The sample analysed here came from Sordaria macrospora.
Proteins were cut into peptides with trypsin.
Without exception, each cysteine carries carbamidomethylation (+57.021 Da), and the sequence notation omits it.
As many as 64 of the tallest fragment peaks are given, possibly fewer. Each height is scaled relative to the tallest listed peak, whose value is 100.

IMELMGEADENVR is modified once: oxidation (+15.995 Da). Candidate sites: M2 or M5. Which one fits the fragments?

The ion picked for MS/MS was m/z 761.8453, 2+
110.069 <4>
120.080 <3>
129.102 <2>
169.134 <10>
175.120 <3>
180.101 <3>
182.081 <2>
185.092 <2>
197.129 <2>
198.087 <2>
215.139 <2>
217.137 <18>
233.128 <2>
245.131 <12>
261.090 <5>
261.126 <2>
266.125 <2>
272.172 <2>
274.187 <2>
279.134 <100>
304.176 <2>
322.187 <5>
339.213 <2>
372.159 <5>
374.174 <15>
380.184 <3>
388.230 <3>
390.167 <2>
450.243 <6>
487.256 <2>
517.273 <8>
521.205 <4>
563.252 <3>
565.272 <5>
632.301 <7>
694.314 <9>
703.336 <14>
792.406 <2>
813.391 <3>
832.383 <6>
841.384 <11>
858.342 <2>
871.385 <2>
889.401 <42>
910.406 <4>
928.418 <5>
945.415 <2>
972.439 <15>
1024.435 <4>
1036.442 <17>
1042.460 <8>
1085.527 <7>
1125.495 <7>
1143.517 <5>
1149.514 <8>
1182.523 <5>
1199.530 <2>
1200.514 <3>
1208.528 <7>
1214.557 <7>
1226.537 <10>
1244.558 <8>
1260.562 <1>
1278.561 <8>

M5 accounts for b2 at 245.131, b3 at 374.174 and y9 at 1036.442, which M2 cannot do. IMELM[Oxidation]GEADENVR, with M5 as the site.

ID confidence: firm
Assignments: 175.120 y1 | 217.137 a2 | 245.131 b2 | 274.187 y2 | 372.159 internal ELM[Oxidation]-H2O | 374.174 b3 | 388.230 y3 | 390.167 internal ELM[Oxidation] | 487.256 b4 | 517.273 y4 | 521.205 internal MELM[Oxidation] | 632.301 y5 | 703.336 y6 | 832.383 y7 | 871.385 y8-H2O | 889.401 y8 | 972.439 y9-CH4SO | 1036.442 y9 | 1085.527 y10-CH4SO | 1149.514 y10 | 1214.557 y11-CH4SO | 1260.562 y11-H2O | 1278.561 y11